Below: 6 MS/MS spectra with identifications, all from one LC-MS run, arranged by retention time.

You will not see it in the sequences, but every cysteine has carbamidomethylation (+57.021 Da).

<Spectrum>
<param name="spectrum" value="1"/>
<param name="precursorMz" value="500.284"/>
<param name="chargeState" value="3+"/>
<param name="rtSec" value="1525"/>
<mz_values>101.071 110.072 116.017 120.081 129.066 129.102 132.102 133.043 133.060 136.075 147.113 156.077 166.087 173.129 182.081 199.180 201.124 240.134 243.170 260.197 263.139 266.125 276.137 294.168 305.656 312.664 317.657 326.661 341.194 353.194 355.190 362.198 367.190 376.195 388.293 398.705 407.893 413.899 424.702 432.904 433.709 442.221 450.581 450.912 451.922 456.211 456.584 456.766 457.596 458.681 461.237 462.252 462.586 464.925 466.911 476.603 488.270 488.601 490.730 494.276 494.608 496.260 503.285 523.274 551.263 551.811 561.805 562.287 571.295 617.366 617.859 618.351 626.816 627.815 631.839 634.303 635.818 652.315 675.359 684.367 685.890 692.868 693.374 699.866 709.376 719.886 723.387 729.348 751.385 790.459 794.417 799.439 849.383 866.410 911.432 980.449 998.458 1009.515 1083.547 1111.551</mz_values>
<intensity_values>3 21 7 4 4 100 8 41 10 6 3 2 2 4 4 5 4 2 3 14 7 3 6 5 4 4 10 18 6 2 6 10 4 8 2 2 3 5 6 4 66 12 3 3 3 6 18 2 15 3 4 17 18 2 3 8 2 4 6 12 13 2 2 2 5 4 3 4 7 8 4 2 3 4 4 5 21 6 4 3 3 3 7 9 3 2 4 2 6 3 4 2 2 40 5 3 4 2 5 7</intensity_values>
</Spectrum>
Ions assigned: 132.102 = y1+, 260.197 = y2+, 388.293 = y3+, 790.459 = y7+, 617.366 = y11++, 685.890 = y12++, 457.596 = y12+++, 476.603 = y13+++, 129.066 = b2+, 266.125 = b3+, 305.656 = b6++, 709.376 = b7+, 355.190 = b7++, 398.705 = b8++, 911.432 = b9+, 998.458 = b10+, 1111.551 = b11+, 684.367 = b13++, 243.170 = y2-NH3+, 980.449 = b10-H2O+, 490.730 = b10-H2O++, 675.359 = b13-H2O++, 101.071 = a2+, 1083.547 = a11+, 494.276 = parent-H2O+++, 494.608 = parent-NH3+++, 110.072 = imm H
Proposed peptides:
  AGHSRTVSDSIKKL (99%)
Protein match: Talin-1 (TLN1, Q9Y490)

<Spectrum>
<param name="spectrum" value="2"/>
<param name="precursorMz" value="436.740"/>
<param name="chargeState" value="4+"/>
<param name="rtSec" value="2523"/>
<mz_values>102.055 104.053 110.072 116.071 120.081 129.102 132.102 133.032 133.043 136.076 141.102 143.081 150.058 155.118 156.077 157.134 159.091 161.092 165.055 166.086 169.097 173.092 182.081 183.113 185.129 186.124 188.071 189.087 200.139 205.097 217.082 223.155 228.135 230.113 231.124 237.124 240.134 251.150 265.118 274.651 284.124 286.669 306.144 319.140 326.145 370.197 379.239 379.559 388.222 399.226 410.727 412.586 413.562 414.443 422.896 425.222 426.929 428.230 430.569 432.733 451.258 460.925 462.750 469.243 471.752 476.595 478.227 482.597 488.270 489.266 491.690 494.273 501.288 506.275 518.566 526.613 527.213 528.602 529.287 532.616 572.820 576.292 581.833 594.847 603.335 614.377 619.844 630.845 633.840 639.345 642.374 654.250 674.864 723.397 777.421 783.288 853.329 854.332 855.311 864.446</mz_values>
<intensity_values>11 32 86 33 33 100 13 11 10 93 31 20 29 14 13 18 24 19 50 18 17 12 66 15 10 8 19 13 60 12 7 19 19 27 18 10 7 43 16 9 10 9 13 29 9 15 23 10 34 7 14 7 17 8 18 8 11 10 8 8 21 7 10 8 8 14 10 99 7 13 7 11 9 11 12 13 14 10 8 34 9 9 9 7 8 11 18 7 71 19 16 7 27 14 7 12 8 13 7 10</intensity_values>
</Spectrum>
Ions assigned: 205.097 = y1+, 306.144 = y2+, 777.421 = y7+, 864.446 = y8+, 432.733 = y8++, 581.833 = y11++, 388.222 = y11+++, 639.345 = y12++, 674.864 = y13++, 723.397 = y14++, 482.597 = y14+++, 506.275 = y15+++, 228.135 = b2+, 572.820 = y11-H2O++, 200.139 = a2+, 240.134 = APA internal, 284.124 = PAD internal, 469.243 = PADGK internal, 159.091 = imm W
Proposed peptides:
  NLAPADGKLSGSKAKTW (99%)
Protein match: EH domain-containing protein 2 (EHD2, Q9NZN4)

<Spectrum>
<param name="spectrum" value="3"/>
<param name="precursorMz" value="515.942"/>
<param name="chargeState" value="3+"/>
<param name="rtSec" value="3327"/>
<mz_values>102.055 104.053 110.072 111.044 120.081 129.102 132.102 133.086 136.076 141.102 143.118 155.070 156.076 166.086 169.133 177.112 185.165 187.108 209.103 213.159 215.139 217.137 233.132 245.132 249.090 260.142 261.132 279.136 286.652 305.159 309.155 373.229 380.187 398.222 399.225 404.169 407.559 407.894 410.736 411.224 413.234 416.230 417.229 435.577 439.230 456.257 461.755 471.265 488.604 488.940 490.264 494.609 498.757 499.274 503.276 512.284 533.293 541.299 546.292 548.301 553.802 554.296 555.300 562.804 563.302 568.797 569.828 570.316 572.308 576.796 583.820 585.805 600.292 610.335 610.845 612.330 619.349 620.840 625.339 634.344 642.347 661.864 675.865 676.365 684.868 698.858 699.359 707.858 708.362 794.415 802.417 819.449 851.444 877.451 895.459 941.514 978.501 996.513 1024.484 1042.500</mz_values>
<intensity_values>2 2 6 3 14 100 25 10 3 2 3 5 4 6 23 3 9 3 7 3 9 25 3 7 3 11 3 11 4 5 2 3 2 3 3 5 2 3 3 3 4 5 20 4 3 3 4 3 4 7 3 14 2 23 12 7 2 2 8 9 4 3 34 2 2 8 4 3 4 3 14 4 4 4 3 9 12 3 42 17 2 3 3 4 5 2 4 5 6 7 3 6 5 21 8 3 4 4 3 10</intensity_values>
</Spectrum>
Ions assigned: 132.102 = y1+, 279.136 = y2+, 380.187 = y3+, 245.132 = b2+, 373.229 = b3+, 941.514 = b8+, 471.265 = b8++, 548.301 = b10++, 583.820 = b11++, 634.344 = b12++, 707.858 = b13++, 215.139 = y2-CH4SO+, 541.299 = y6-CH4SO+, 642.347 = y12-H2O++, 625.339 = b12-H2O++, 698.858 = b13-H2O++, 217.137 = a2+, 494.609 = parent-CH4SO+++, 102.055 = imm E, 104.053 = imm M, 699.359 = b13-H2O++ isotope, 708.362 = b13++ isotope
Proposed peptides:
  LMKPSERVPGATM(ox)L (99%)
Protein match: Methylmalonate-semialdehyde/malonate-semialdehyde dehydrogenase [acylating], mitochondrial (ALDH6A1, Q02252)

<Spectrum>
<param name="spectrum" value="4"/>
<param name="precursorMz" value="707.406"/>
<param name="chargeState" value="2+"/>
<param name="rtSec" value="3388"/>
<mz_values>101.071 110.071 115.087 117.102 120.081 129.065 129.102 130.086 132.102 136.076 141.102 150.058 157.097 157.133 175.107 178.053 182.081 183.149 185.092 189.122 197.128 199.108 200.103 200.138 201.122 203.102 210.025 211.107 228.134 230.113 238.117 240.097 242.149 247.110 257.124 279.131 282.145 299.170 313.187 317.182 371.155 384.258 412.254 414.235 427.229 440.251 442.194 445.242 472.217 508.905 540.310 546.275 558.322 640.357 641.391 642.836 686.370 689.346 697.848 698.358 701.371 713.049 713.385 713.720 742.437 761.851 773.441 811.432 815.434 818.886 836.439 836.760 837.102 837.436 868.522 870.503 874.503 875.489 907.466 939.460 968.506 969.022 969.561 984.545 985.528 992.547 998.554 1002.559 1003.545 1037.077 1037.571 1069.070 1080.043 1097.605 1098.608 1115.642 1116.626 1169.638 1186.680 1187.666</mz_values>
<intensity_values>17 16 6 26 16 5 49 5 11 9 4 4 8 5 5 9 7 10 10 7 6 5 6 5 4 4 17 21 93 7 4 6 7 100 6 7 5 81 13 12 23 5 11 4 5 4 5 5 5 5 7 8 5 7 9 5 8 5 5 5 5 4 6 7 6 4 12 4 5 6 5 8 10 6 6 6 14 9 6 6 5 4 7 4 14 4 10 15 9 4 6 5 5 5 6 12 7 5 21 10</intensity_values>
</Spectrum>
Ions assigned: 132.102 = y1+, 189.122 = y2+, 317.182 = y3+, 445.242 = y4+, 773.441 = y7+, 874.503 = y8+, 1002.559 = y9+, 1115.642 = y10+, 558.322 = y10++, 1186.680 = y11+, 228.134 = b2+, 299.170 = b3+, 412.254 = b4+, 540.310 = b5+, 868.522 = b8+, 969.561 = b9+, 427.229 = y4-H2O+, 984.545 = y9-H2O+, 985.528 = y9-NH3+, 1098.608 = y10-NH3+, 1169.638 = y11-NH3+, 211.107 = b2-NH3+, 282.145 = b3-NH3+, 200.138 = a2+, 384.258 = a4+, 313.187 = QAL internal, 414.235 = ALQT internal, 101.071 = imm Q
Proposed peptides:
  VQALQTKVTQQGL (99%)
Protein match: Fatty acid synthase (FASN, P49327)

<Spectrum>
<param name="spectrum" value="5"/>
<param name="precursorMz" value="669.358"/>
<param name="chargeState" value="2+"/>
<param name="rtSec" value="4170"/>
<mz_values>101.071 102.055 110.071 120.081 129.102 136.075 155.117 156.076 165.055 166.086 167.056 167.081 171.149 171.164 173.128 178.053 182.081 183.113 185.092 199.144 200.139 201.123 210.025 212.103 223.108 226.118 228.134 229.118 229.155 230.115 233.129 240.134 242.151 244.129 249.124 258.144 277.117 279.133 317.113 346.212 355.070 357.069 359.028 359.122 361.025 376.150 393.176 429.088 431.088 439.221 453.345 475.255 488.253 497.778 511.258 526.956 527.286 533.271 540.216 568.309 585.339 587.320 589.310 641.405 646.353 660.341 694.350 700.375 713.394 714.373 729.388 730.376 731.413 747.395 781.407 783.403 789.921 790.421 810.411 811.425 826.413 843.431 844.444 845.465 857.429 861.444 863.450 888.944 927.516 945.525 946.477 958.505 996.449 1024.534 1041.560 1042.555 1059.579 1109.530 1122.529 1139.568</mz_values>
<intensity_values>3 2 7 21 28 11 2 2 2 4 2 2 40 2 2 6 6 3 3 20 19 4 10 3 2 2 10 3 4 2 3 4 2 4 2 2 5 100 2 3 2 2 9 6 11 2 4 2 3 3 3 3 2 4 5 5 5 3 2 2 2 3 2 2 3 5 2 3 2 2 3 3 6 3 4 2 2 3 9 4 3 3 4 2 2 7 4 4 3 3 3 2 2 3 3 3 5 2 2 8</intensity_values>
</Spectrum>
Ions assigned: 182.081 = y1+, 279.133 = y2+, 393.176 = y3+, 863.450 = y7+, 1139.568 = y9+, 199.144 = b2+, 346.212 = b3+, 475.255 = b4+, 731.413 = b6+, 1059.579 = b9+, 376.150 = y3-NH3+, 585.339 = b5-H2O+, 713.394 = b6-H2O+, 714.373 = b6-NH3+, 1041.560 = b9-H2O+, 1042.555 = b9-NH3+, 171.149 = a2+, 212.103 = NP internal, 240.134 = EK-H2O internal, 242.151 = QL internal, 249.124 = FE-CO internal, 258.144 = EK internal, 277.117 = FE internal, 533.271 = FEKQ internal, 101.071 = imm Q, 102.055 = imm E, 120.081 = imm F, 136.075 = imm Y
Proposed peptides:
  VVFEKQLTNPY (99%)
Protein match: Large ribosomal subunit protein mL45 (MRPL45, Q9BRJ2)

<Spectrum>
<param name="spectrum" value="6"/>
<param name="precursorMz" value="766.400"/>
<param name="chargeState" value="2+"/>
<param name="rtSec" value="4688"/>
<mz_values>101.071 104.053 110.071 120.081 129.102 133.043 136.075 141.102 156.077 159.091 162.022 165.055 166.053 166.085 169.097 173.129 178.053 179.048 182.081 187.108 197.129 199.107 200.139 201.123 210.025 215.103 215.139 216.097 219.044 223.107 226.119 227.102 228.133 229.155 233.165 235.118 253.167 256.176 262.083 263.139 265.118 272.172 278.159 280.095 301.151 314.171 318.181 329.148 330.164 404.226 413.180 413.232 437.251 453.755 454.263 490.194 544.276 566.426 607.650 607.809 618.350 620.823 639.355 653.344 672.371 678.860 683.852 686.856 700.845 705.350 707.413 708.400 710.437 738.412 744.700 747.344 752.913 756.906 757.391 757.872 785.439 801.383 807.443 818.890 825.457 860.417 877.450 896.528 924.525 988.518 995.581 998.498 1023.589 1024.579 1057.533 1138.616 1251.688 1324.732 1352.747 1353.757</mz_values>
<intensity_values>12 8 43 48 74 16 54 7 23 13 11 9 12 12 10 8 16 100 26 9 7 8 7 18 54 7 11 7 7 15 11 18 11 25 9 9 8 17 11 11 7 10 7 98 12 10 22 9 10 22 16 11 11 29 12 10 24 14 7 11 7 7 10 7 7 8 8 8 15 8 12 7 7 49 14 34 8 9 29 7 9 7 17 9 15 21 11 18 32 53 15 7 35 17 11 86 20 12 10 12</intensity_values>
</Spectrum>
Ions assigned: 318.181 = y2+, 544.276 = y4+, 672.371 = y5+, 747.344 = b6+, 860.417 = b7+, 988.518 = b8+, 607.809 = b10++, 700.845 = b11++, 253.167 = b2-NH3+, 757.391 = parent-H2O++, 757.872 = parent-NH3++, 133.043 = imm C(cam), 159.091 = imm W
Proposed peptides:
  IRTCTDIKPEWL (90%)
Protein match: ATP-dependent RNA helicase DHX15 (DHX15, O43143)

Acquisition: The origin of the sample is Homo sapiens. The sample: material: prefrontal cortex, sarkosyl-insoluble filament extract; clinical group: FTLD-TDP type C; extract: sarkosyl-insoluble, chymotrypsin digest; fraction: 4. Protease for the digest: chymotrypsin. Acquired on Q Exactive Plus with HCD.